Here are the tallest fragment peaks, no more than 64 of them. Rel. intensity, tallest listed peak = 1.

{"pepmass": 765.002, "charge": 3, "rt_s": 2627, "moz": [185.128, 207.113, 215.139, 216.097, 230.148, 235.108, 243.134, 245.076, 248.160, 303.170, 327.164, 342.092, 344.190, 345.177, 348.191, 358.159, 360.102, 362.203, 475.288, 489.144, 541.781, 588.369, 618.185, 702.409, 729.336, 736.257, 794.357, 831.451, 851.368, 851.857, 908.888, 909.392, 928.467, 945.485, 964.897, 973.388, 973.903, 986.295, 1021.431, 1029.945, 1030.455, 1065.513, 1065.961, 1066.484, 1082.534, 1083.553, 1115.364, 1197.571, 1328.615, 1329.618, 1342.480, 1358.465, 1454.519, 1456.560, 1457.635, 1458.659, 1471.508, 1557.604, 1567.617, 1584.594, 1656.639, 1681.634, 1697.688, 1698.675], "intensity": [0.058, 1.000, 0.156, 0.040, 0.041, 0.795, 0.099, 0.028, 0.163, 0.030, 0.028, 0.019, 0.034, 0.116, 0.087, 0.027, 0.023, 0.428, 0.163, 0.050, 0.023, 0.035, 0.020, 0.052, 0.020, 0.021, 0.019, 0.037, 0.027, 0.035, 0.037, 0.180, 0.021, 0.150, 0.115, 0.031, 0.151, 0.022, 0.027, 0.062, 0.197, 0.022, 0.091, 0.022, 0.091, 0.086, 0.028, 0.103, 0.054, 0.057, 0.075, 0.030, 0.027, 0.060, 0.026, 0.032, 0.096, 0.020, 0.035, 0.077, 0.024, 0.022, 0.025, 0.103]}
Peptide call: YALEDDEEMDHNENLINTK
Assignment confidence: 99%
PTMs: none
Monoisotopic mass: 2291.9852 Da
Intensity explained: 72%
Bonds covered: 15 of 18
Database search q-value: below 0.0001
Protein: t-SNARE coiled-coil homology domain-containing protein (SMACR_04876, A0A8S9A140)
Protein's organism: Sordaria macrospora
Neutral mass: 2291.984 Da
Fragment matches: internal-AL (185.128); a(2) (207.113); internal-LE-CO (215.139); internal-NT (216.097); y(2)-H2O (230.148); b(2) (235.108); internal-LE (243.134); internal-ED (245.076); y(2) (248.160); internal-EDD-H2O (342.092); y(3)-H2O (344.190); y(3)-NH3 (345.177); b(3) (348.191); internal-LED (358.159); internal-EDD (360.102); y(3) (362.203); y(4) (475.288); internal-EDDE (489.144); y(9)²⁺ (541.781); y(5) (588.369); y(6) (702.409); y(12)²⁺ (729.336); y(7) (831.451); y(14)²⁺ (851.368); y(15)²⁺ (908.888); y(8)-NH3 (928.467); y(8) (945.485); y(16)-NH3²⁺ (964.897); y(16)²⁺ (973.388); y(17)-NH3²⁺ (1021.431); y(17)²⁺ (1029.945); y(9)-NH3 (1065.513); y(10) (1197.571); y(11) (1328.615); y(11) M+1 (1329.618)

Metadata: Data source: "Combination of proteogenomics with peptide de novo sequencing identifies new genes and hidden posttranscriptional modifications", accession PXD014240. The sample derives from Sordaria macrospora. Enzyme used for proteolysis: trypsin.